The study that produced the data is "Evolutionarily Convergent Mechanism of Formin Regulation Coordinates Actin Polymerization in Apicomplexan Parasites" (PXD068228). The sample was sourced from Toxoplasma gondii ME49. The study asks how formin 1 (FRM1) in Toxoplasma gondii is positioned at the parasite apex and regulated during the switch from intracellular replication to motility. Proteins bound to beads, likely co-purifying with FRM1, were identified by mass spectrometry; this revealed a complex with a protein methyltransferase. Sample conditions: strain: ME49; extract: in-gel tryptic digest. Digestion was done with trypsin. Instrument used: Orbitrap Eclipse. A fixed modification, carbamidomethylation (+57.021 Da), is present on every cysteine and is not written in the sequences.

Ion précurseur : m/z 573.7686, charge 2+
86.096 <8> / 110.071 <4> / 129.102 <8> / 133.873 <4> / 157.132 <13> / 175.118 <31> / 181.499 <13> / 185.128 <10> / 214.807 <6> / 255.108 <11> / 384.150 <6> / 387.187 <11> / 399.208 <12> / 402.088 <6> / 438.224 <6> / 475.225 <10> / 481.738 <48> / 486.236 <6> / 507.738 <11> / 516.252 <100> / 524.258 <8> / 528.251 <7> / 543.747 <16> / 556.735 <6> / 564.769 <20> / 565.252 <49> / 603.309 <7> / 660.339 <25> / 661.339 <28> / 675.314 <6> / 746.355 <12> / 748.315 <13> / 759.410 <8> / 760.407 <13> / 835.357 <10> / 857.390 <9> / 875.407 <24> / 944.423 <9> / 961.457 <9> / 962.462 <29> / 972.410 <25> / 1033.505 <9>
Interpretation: DREAFESHR
Certainty: high, 99%
Modified residues: none; Theoretical neutral mass: 1145.5214 Da; Mass error: +1.1 ppm; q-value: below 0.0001; Protein's organism: Toxoplasma gondii; Order not fixed by the main ion series: none
Annotation:
  110.071 immonium H
  175.118 y1
  255.108 b2-17
  384.150 b3-17
  399.208 y3
  507.738 y8-17^2+
  516.252 y8^2+
  528.251 y4
  564.769 parent-18^2+
  565.252 parent-17^2+
  675.314 y5
  746.355 y6
  748.315 b6
  835.357 b7
  857.390 y7-18
  875.407 y7
  944.423 a8
  972.410 b8
Another precursor seems to contribute: LASDVGKGNER, 2+, precursor 573.30. Ions: b2 185.128, b4 387.187, y4 475.225, y6 660.339, y7 759.410